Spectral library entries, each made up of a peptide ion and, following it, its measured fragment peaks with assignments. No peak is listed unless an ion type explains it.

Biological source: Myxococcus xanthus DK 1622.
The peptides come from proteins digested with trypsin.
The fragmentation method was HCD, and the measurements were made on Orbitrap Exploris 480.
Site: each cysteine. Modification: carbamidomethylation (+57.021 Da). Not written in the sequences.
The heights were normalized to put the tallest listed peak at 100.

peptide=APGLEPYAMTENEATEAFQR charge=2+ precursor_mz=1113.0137
268.166   10% internal-PGL
311.208   19% a_4
332.162   6% internal-PYA
339.202   15% b_4
397.208   21% internal-PGLE
440.251   12% a_5
450.242   10% y_3
468.246   58% b_5
521.284   11% y_4
728.361   7% b_7
751.372   7% y_6
799.399   8% b_8
822.408   8% y_7
879.396   27% y_15²⁺
879.895   32% y_15²⁺ 13C
930.445   7% b_9
1065.502   12% y_9
1077.508   10% y_19²⁺
1104.005   8% parent-H2O²⁺
1104.513   12% parent-NH3²⁺
1194.539   11% y_10
1295.586   27% y_11
1426.631   26% y_12
1497.664   20% y_13
1660.731   6% y_14
1757.792   100% y_15
1886.834   15% y_16
Assignment confidence: 99%

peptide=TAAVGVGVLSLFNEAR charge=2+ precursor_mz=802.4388
315.205   10% a_4
343.198   20% b_4
382.208   16% b_5-H2O
400.220   24% b_5
499.289   11% b_6
636.307   16% y_5
749.393   11% y_6
836.428   37% y_7
949.510   48% y_8
1048.578   17% y_9
1105.600   100% y_10
1204.667   22% y_11
1261.690   77% y_12
1360.768   10% y_13
Assignment confidence: 90%

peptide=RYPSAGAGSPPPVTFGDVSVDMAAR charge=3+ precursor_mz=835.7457
280.166   20% internal-PVT-H2O
298.176   17% internal-PVT
415.202   16% b_9-H2O²⁺
448.234   13% y_4
463.727   13% b_10-H2O²⁺
521.260   21% b_11²⁺
563.261   14% y_5
662.331   13% y_6
669.842   14% b_14²⁺
749.360   45% y_7
781.387   23% y_15²⁺
781.889   24% y_15²⁺ 13C
819.406   18% a_9
829.398   36% b_17²⁺
829.913   54% y_16²⁺
830.411   72% y_16²⁺ 13C
847.406   100% b_9
963.458   16% y_9
1020.478   47% y_10
1167.547   25% y_11
1237.636   19% b_13
1268.593   27% y_12
1464.717   20% y_14
Assignment confidence: 99%

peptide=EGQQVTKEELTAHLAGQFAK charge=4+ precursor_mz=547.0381
257.125   11% internal-QQ
297.120   100% b_3-H2O
314.146   33% internal-GQQ
359.193   10% internal-TKE
365.219   11% y_3
425.178   47% b_4-H2O
436.243   36% y_8²⁺
471.761   16% y_9²⁺
514.948   39% y_14³⁺
522.286   46% y_10²⁺
524.245   13% b_5-H2O
578.828   41% y_11²⁺
581.653   42% y_16³⁺
621.337   67% y_6
624.340   17% y_17³⁺
634.344   13% y_12-H2O²⁺
643.350   30% y_12²⁺
686.034   10% y_19³⁺
686.369   15% y_19³⁺ 13C
698.864   21% y_13-H2O²⁺
707.871   57% y_13²⁺
734.421   50% y_7
771.918   15% y_14²⁺
822.441   14% y_15²⁺
871.481   16% y_8
Assignment confidence: 99%